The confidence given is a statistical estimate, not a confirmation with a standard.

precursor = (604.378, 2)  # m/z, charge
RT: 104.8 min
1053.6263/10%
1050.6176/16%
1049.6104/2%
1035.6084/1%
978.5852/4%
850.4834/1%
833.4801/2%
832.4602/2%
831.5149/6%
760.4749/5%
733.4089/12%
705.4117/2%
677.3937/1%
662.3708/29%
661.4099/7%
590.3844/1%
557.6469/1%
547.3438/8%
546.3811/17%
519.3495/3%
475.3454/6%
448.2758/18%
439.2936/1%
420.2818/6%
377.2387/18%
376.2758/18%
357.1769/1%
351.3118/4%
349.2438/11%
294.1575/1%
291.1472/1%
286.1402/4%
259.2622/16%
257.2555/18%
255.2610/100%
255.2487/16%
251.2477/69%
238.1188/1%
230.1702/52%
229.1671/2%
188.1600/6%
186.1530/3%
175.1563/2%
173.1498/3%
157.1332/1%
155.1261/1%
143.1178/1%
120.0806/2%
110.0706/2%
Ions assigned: 376.2758 = y1 +K[TMT6plex], 475.3454 = y2 +V, 546.3811 = y3 +A, 661.4099 = y4 +D, 760.4749 = y5 +V, 831.5149 = y6 +A, 377.2387 = b1 +[TMT6plex]-F, 448.2758 = b2 +A, 547.3438 = b3 +V, 662.3708 = b4 +D, 733.4089 = b5 +A, 349.2438 = a1, 420.2818 = a2, 519.3495 = a3, 705.4117 = a5, 286.1402 = AVD internal, 357.1769 = AVDA internal, 120.0806 = imm. F, 230.1702 = cleaved tag
Likeliest peptide: [TMT6plex]-FAVDAVK[TMT6plex] (99%)
Calculated mass: 1206.7378 Da
Share of listed intensity explained: 43%
Backbone bonds with an ion: 6 of 6
From protein: Transaldolase (MGAL_10B014335, A0A8B6FQW6)
Species: Mytilus galloprovincialis
Residues the ladder does not order: none

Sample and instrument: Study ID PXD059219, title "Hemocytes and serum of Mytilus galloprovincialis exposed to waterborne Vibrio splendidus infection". The sample was obtained from Mytilus galloprovincialis. Sample conditions: run type: fraction series; material: hemocytes; tmt mix: 5 control and 5 Vibrio splendidus infected pools; fraction: high pH fraction 6. The digest was prepared with trypsin. The measurements were made on LTQ Orbitrap Elite.